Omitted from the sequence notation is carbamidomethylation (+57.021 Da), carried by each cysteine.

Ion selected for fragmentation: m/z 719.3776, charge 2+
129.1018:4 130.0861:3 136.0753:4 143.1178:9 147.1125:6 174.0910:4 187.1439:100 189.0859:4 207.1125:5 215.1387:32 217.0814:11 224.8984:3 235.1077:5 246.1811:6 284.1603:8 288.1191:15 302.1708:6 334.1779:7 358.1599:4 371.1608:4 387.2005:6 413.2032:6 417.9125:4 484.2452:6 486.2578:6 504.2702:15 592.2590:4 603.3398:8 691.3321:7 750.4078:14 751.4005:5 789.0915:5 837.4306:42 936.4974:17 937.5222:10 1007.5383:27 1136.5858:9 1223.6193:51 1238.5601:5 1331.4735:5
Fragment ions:
  147.11 y1 +K
  246.18 y2 +V
  504.27 y4 +EE
  603.34 y5 +V
  750.41 y6 +F
  837.43 y7 +S
  936.50 y8 +V
  1007.54 y9 +A
  1136.59 y10 +E
  1223.62 y11 +S
  215.14 b2 +TL
  302.17 b3 +S
  129.10 y1-H2O
  130.09 y1-NH3
  486.26 y4-H2O
  284.16 b3-H2O
  413.20 b4-H2O
  484.25 b5-H2O
  187.14 a2
  189.09 SE-CO internal
  207.11 SF-CO internal
  217.08 SE internal
  235.11 SF internal
  288.12 SEA internal
  334.18 VSF internal
  358.16 VEE internal
Peptide candidates: {"TLSEAVSFVEEVK": "99%"}
Elemental formula: C64H104N14O23
Theoretical neutral mass: 1436.7399 Da
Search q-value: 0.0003
Order not shown by the fragments: T1-L2

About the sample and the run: The proteins were cleaved with trypsin. Run on Q Exactive HF, fragmented with HCD.